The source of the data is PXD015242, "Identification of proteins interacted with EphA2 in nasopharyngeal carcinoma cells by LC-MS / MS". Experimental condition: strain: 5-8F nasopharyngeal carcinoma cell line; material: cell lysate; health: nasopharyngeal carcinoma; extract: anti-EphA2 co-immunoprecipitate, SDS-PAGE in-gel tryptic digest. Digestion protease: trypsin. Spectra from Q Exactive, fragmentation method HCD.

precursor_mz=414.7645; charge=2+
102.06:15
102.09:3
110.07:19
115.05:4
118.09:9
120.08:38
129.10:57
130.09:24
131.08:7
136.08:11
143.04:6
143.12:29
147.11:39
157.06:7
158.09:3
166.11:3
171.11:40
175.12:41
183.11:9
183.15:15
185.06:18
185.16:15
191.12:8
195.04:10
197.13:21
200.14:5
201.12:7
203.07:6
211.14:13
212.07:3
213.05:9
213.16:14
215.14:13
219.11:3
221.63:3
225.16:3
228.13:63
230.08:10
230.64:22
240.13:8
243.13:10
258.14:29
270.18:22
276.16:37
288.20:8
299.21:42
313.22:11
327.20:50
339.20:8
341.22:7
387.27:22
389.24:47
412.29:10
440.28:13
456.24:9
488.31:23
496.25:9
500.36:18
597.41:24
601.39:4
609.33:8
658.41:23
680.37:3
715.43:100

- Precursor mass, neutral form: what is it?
  (m/z − 1.00728) × 2 = 827.514 Da.

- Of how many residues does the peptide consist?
  A total of 8 residues.

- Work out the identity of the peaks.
  147.11 → y1 +K
276.16 → y2 +E
389.24 → y3 +I
488.31 → y4 +V
601.39 → y5 +L
658.41 → y6 +G
715.43 → y7 +G
171.11 → b2 +LG
228.13 → b3 +G
341.22 → b4 +L
440.28 → b5 +V
129.10 → y1-H2O
130.09 → y1-NH3
258.14 → y2-H2O
143.12 → a2
200.14 → a3
313.22 → a4
412.29 → a5
115.05 → GG internal
185.16 → LV-CO internal
213.16 → LV internal
215.14 → IE-CO internal
243.13 → IE internal
270.18 → GLV internal
327.20 → GGLV internal
102.06 → E immonium

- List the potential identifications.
  LGGLVIEK (confidence 99%)

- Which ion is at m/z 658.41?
  Peak at m/z 658.41, assigned y6: the last 6 residues (GLVIEK), charge 1+.

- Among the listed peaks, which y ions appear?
  y1, y2, y3, y4, y5, y6 and y7.